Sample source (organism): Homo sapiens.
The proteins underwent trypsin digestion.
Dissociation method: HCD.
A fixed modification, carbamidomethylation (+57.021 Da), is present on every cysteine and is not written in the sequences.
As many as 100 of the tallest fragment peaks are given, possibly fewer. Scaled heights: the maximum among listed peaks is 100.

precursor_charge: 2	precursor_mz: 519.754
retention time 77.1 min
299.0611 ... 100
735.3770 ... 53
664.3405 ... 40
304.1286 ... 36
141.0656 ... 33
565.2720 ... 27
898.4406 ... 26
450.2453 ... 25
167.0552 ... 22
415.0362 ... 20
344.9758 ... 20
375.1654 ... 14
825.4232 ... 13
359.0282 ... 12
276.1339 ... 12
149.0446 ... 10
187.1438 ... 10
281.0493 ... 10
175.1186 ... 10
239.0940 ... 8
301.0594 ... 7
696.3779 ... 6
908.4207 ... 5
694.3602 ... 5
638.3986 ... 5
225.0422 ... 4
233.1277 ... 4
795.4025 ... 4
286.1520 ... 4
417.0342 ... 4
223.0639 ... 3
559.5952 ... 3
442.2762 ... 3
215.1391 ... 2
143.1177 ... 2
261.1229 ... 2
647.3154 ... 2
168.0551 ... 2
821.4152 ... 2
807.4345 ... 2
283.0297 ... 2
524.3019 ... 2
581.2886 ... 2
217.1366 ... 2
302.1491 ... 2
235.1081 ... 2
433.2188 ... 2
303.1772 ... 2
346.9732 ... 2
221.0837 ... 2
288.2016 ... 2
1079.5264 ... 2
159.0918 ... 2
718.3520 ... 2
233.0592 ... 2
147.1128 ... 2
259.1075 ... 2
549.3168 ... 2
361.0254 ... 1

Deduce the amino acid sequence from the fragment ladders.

Precursor record: m/z 519.754 | charge 2+ | neutral mass 1037.493 Da.

Series: y; read from: C-terminus; start: water plus a proton (19.018):
y1 175.1186: +156.1008 = R
y2 303.1772: +128.0586 = Q
y3 450.2453: +147.0681 = F
y4 565.2720: +115.0267 = D
y5 664.3405: +99.0685 = V
y6 735.3770: +71.0365 = A
y7 898.4406: +163.0636 = Y
Last y -> MH+ (whole peptide): 140.06 = P with the terminal +43.01

b series read N-terminus first; origin at a proton (1.007):
b1 141.0656: +140.0583 = P with the terminal +43.01
b2 304.1286: +163.0630 = Y
b3 375.1654: +71.0368 = A

It matches [+43.0058]-PYAVDFQR, which is 1037.493 Da by calculation.

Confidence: 0.99
Fragment matches: 735.3770 y6, 664.3405 y5, 304.1286 b2, 141.0656 b1, 565.2720 y4, 898.4406 y7, 450.2453 y3, 375.1654 b3, 276.1339 a2, 175.1186 y1, 286.1520 y2-17, 647.3154 y5-17, 235.1081 internal YA, 433.2188 y3-17, 303.1772 y2, 718.3520 y6-17